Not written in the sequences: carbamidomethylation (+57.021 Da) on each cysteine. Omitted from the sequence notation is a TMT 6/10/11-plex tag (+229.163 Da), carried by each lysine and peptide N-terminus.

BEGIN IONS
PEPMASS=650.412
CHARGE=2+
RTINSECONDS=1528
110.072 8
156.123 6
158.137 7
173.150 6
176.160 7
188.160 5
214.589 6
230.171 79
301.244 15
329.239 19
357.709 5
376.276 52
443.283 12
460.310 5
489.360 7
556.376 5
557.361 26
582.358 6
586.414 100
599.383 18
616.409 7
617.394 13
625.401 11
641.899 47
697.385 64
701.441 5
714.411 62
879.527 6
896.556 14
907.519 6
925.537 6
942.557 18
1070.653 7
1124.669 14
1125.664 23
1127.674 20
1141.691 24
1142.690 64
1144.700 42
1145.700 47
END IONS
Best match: VNRDPIK, probability 99%
Elemental formula: C52[13C]8H104N14[15N]2O15 | Calculated monoisotopic mass: 1298.8076 Da | Share of listed intensity explained: 56% | Bonds covered: 6 of 6 | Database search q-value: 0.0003 | Taxon: Mus musculus | Stretches of unproven order: none
Ion assignments: 230.171 = tag ion, 301.244 = a1, 329.239 = b1, 357.709 = b4 2+, 376.276 = y1, 443.283 = b2, 489.360 = y2, 582.358 = b3-NH3, 586.414 = y3, 599.383 = b3, 641.899 = parent-NH3 2+, 697.385 = b4-NH3, 701.441 = y4, 714.411 = b4, 907.519 = b6-NH3

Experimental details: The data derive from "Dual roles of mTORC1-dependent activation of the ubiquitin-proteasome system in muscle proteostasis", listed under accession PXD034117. The sample was taken from Mus musculus. Sample details: material: skeletal muscle. Digestion protease: trypsin. These spectra were measured on Q Exactive HF.